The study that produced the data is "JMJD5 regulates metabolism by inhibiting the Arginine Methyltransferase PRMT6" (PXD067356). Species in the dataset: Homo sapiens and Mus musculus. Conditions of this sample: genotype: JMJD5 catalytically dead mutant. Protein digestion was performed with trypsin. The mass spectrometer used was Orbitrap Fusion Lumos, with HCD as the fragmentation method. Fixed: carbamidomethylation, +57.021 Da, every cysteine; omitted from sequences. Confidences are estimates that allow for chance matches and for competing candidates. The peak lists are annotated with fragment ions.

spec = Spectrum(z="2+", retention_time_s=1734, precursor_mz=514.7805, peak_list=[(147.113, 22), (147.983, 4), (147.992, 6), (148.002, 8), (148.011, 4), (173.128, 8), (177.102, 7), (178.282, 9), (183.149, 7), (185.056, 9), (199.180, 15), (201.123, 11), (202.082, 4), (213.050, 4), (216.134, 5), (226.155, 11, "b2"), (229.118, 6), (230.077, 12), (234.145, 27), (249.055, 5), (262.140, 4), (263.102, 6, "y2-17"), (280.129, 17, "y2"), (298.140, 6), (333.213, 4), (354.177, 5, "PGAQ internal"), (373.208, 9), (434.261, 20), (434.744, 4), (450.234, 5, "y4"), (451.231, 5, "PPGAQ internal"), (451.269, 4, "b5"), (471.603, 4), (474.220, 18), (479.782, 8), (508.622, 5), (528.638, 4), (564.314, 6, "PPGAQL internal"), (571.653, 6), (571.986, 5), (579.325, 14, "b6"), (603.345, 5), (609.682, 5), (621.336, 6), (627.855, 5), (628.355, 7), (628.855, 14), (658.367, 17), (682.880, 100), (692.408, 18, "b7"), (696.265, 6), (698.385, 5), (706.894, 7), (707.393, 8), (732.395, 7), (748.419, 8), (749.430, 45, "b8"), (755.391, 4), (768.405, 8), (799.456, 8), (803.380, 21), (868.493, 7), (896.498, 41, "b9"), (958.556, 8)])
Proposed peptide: KPPGAQLGFN (confidence 0.99)
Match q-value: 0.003
Peptide ends: one end was not made by the enzyme